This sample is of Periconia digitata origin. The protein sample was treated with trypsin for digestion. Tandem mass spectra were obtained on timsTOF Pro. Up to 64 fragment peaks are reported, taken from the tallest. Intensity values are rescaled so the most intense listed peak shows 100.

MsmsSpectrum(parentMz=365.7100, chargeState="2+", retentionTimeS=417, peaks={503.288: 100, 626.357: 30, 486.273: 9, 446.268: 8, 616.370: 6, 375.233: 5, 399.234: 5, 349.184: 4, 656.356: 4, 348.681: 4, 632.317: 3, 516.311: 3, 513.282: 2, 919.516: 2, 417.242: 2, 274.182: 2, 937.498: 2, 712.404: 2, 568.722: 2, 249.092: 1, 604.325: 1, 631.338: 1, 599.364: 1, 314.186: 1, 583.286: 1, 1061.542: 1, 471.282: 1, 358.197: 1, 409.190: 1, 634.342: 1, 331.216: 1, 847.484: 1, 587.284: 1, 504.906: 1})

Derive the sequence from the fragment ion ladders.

At charge 2+, a precursor m/z of 365.7100 gives a neutral mass of 729.405 Da.

The y ions, taken from the C-terminus, build up from water plus a proton (19.018):
y2 274.182: +255.164 = a gap that fits R + V (order open)
y3 375.233: +101.051 = T
y4 446.268: +71.035 = A
y5 503.288: +57.020 = G
y6 616.370: +113.082 = L/I
Gap from the last y ion to MH+: 114.04 = N

Combined: NLGAT[255.164 Da]. These steps give only the mass of each gap. Each L may be isoleucine.

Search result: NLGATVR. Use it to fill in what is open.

255.164 Da is VR, whose residues add up to 255.170.
The whole peptide comes to 729.413 Da, against 729.405 measured.

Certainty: almost certain, 98%
Fragment ions:
ion	m/z
y2	274.18
y3	375.23
y4	446.27
y5	503.29
y6	616.37